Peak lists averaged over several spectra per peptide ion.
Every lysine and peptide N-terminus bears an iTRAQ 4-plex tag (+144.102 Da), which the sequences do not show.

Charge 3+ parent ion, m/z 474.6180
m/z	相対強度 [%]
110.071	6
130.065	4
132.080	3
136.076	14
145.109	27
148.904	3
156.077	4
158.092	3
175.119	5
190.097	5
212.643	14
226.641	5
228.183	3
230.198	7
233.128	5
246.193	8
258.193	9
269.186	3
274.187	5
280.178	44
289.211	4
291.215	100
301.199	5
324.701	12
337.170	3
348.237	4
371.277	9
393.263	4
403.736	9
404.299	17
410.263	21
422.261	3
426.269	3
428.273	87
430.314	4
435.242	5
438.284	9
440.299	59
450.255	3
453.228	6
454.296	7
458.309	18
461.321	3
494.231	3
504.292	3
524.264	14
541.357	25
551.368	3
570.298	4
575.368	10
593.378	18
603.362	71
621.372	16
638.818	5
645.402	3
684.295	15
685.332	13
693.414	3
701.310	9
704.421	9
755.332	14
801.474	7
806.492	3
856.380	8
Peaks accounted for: {"y1 +K": 291.215, "y2 +H": 428.273, "y3 +I": 541.357, "y4 +Y": 704.421, "y5 +P": 801.474, "b1 +I": 258.193, "b2 +L": 371.277, "b3 +S": 458.309, "b4 +Y": 621.372, "y1-NH3": 274.187, "y2-H2O": 410.263, "b3-H2O": 440.299, "b4-H2O": 603.362, "a1": 230.198, "a3": 430.314, "a4": 593.378, "H immonium": 110.071, "Y immonium": 136.076, "cleaved tag": 145.109}
Call: ILSYPYIHK
Reliability: 99%
Modifications: only the fixed ones
Molecular formula: C64[13C]6H108N14[15N]2O15
Calculated monoisotopic mass: 1420.8322 Da
Intensity explained: 62%
Backbone bonds with an ion: 8 of 8

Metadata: Organism of origin: Plasmodium falciparum. The fragmentation method was HCD.